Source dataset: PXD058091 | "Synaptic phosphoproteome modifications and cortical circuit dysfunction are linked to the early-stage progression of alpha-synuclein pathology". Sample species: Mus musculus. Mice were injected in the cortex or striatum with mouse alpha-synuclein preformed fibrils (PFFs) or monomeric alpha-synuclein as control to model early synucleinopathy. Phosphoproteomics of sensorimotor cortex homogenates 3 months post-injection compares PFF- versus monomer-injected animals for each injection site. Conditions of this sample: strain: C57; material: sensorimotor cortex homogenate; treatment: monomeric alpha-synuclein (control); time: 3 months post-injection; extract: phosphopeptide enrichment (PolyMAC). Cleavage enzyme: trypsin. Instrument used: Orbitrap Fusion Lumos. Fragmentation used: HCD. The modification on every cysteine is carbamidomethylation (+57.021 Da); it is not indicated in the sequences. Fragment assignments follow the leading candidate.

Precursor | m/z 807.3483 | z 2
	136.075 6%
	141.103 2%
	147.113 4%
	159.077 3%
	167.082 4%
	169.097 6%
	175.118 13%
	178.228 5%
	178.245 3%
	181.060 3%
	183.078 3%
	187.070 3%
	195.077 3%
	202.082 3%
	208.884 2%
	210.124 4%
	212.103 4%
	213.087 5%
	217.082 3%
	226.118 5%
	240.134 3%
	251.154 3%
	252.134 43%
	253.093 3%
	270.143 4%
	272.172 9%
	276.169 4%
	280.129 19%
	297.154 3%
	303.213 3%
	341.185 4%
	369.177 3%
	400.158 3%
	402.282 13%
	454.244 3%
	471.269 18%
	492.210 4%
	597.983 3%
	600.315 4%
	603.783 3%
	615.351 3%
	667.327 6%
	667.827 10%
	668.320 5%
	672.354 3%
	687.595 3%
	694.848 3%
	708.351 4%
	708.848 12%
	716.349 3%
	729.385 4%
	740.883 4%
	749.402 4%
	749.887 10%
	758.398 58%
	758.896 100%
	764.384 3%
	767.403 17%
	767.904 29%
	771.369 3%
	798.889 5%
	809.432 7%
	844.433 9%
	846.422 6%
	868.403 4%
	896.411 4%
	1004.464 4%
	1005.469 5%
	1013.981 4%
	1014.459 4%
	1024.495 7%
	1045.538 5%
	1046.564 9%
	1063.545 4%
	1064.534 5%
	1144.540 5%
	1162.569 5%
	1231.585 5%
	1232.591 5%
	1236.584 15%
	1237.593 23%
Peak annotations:
y1 147.113
y2 303.213
y3 402.282
y9 1024.495
y11 1236.584
y12²⁺ 667.327
b2-H3PO4 183.078
b3-H3PO4 280.129
b5-H3PO4 492.210
y11 M+1 1237.593
Best candidate: [Acetyl]-AS[Phospho]PPDTDGFSDVRK (strong, 90%)
PTMs: acetylation on the N-terminus and phosphorylation on S2
Elemental formula: C65H101N18O28P
Mass error: +3.1 ppm
From protein: Insulin receptor substrate 1 (Irs1, P35569)
Taxon: Mus musculus